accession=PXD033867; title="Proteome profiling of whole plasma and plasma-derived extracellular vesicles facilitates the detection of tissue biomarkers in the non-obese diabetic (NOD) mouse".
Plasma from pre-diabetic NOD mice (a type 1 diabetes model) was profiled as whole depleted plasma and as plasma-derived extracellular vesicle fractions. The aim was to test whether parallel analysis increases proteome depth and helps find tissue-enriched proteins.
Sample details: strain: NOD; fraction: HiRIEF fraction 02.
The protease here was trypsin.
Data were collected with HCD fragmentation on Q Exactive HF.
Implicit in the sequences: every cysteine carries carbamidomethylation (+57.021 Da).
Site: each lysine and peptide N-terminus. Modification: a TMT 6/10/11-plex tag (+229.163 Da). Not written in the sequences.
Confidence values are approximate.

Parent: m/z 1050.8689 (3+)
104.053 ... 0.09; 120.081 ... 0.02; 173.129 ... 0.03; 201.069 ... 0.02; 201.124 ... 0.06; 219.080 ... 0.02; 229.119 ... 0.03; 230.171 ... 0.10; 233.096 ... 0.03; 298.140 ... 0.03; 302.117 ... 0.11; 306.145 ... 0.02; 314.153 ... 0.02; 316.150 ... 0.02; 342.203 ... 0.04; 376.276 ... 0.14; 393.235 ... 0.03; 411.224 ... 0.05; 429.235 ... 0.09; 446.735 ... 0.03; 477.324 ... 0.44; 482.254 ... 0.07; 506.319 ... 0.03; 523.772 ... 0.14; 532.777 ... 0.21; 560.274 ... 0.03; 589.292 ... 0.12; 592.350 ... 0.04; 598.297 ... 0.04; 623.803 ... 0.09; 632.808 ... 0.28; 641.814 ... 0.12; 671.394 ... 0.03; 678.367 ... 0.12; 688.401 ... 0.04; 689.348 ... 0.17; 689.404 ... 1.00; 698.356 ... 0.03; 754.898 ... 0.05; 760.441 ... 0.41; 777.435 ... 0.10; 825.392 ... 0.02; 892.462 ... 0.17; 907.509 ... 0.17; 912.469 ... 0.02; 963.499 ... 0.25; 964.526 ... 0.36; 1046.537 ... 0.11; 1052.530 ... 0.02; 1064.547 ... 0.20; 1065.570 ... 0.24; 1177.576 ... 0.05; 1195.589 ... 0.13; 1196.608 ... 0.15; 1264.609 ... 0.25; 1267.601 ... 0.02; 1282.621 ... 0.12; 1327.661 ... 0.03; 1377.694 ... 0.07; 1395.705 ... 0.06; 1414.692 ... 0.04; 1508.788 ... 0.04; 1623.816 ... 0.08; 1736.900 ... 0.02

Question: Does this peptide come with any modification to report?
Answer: None.

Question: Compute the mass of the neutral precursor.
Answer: Computed: 3149.585 Da. Method: (m/z − 1.00728) × 3.

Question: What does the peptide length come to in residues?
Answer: The peptide has 25 residues.

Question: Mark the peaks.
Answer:
- 376.276: y1 +K
- 477.324: y2 +T
- 592.350: y3 +D
- 689.404: y4 +P
- 760.441: y5 +A
- 907.509: y6 +F
- 964.526: y7 +G
- 1065.570: y8 +T
- 1327.661: y10 +MM
- 1414.692: y11 +S
- 393.235: b1 +Y
- 506.319: b2 +L
- 678.367: b4 +GD
- 777.435: b5 +V
- 892.462: b6 +D
- 963.499: b7 +A
- 1064.547: b8 +T
- 1195.589: b9 +M
- 1282.621: b10 +S
- 1395.705: b11 +I
- 1508.788: b12 +L
- 1623.816: b13 +D
- 1736.900: b14 +I
- 671.394: y4-H2O
- 1046.537: b8-H2O
- 1177.576: b9-H2O
- 1264.609: b10-H2O
- 1377.694: b11-H2O
- 173.129: internal-SI-CO
- 201.069: internal-MS-H2O
- 201.124: internal-SI
- 219.080: internal-MS
- 229.119: internal-LD
- 233.096: internal-TM
- 298.140: internal-DIS-H2O
- 306.145: internal-TGF
- 316.150: internal-DIS
- 342.203: internal-ILD
- 429.235: internal-SILD
- 104.053: immonium M
- 120.081: immonium F
- 230.171: tag ion

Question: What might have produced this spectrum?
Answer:
  YLGDVDATMSILDISMMTGFAPDTK (confident)